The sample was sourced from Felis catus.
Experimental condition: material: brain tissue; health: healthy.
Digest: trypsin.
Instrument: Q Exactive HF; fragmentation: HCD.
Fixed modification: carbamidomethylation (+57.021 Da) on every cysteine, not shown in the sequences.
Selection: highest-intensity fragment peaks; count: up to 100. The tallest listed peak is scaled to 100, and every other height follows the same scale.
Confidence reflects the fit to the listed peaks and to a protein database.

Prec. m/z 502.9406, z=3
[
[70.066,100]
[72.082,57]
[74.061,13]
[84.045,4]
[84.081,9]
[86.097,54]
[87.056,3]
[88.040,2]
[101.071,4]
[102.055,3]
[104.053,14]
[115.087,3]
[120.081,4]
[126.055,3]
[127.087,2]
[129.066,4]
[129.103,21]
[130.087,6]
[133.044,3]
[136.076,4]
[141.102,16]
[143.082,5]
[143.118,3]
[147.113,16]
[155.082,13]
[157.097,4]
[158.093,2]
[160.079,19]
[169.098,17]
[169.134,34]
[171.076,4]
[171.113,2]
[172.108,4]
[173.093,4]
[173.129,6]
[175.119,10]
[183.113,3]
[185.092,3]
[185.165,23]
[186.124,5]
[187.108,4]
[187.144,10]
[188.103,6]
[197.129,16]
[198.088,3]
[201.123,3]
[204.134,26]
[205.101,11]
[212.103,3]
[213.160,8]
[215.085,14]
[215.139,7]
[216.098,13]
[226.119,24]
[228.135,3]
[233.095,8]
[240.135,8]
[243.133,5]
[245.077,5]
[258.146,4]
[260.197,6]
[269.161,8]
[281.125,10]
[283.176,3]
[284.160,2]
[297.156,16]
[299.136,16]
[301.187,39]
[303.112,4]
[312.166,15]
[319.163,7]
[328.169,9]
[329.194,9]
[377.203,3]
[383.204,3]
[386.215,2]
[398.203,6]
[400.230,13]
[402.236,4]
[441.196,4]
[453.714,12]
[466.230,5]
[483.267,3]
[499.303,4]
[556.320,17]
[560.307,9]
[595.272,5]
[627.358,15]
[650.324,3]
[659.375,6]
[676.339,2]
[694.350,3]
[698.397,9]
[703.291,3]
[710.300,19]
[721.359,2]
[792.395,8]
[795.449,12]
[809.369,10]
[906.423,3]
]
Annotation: 70.066: P immonium, 72.082: V immonium, 74.061: T immonium, 87.056: a1, 158.093: y1-NH3, 175.119: y1, 188.103: a2, 198.088: b2-H2O, 216.098: b2, 226.119: int. PGA, 228.135: int. AGV, 240.135: int. AAP, 297.156: int. PGAA, 299.136: b3-H2O, 312.166: y3-NH3, 329.194: y3, 383.204: y4-NH3, 398.203: b4-H2O, 400.230: y4, 499.303: y5, 556.320: y6, 627.358: y7, 694.350: b8-H2O, 698.397: y8, 792.395: b9-NH3, 795.449: y9
Best hit: NTTVPGAAPAAGVAPGR
Confidence: secure
Elemental formula: C64H107N21O21 | Calculated mass: 1505.7950 Da | Intensity explained: 38% | Bonds covered: 9 of 16 | From protein: Microtubule-associated protein (MAP4, A0ABI8AQJ9) | Position in protein: 1979-1995 | Neutral mass: 1505.800 Da
Probably mixed in: VPVDEFDGK (2+), giving 147.113: y1, 197.129: b2, 204.134: y2, 319.163: y3, 466.230: y4, 595.272: y5, 710.300: y6, 809.369: y7, 906.423: y8